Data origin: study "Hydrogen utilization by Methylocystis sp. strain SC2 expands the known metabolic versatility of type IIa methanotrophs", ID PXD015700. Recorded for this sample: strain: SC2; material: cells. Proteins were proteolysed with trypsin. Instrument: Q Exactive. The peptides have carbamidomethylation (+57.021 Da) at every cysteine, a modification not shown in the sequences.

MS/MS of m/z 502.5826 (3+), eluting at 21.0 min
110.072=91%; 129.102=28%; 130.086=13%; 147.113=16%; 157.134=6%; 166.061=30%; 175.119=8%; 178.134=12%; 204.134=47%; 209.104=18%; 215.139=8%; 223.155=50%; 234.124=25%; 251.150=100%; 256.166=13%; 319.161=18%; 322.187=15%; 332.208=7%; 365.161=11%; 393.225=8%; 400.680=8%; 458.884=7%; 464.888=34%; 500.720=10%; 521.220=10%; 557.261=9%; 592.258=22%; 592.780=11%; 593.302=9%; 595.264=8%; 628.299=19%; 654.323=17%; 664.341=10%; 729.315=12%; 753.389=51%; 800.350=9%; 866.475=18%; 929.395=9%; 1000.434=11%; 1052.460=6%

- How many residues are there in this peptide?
  15 residues.

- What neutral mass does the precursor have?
  With 1.00728 as the proton mass, (m/z − 1.00728) × 3 = 1504.726 Da.

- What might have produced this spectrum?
  1. LHAALAEAHASDDGK [confident]

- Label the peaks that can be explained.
  251.150 b2, 110.072 imm(H), 223.155 a2, 204.134 y2, 464.888 y14 3+, 129.102 y1-H2O, 592.258 y6, 628.299 y13 2+, 319.161 y3, 209.104 internal-HA, 147.113 y1, 322.187 b3, 256.166 internal-AAL, 130.086 y1-NH3, 729.315 y7, 365.161 y7 2+, 1000.434 y10, 592.780 y12 2+, 521.220 y5, 500.720 y10 2+, 557.261 y11 2+, 929.395 y9, 800.350 y8, 393.225 b4, 400.680 y8 2+